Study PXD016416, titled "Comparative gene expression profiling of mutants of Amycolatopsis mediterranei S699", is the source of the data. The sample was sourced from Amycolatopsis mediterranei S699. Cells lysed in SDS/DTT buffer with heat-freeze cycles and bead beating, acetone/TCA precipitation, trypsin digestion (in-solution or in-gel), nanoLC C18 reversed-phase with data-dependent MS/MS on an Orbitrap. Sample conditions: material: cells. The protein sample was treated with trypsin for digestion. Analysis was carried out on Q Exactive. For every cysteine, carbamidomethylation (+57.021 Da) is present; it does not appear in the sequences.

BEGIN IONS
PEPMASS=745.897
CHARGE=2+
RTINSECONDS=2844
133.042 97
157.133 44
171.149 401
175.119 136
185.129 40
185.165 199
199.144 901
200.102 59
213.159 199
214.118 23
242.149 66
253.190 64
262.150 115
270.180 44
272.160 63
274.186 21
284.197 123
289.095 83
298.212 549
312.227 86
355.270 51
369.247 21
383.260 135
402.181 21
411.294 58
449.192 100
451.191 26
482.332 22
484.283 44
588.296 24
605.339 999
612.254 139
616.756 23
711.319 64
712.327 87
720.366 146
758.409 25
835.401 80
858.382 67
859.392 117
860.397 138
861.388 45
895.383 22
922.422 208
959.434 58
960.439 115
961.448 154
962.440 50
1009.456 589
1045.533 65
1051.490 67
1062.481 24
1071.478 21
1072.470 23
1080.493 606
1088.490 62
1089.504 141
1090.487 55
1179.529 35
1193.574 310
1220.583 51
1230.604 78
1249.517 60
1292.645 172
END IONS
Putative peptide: VVVLASSDDPYAVR, 0.99
Theoretical neutral mass: 1489.7777 Da
Explained intensity: 68%
Cleavages seen: 9 of 13
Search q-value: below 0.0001
Precursor neutral mass: 1489.779 Da
Peak assignments: 157.133: internal LA-CO, 171.149: a(2), 175.119: y(1), 185.129: internal LA, 185.165: internal VL-CO, 199.144: b(2), 213.159: internal VL, 272.160: internal LAS, 274.186: y(2), 284.197: internal VLA, 298.212: b(3), 312.227: internal VVL, 411.294: b(4), 482.332: b(5), 605.339: y(5), 720.366: y(6), 922.422: y(8), 1009.456: y(9), 1062.481: y(10)-H2O, 1080.493: y(10), 1193.574: y(11), 1292.645: y(12)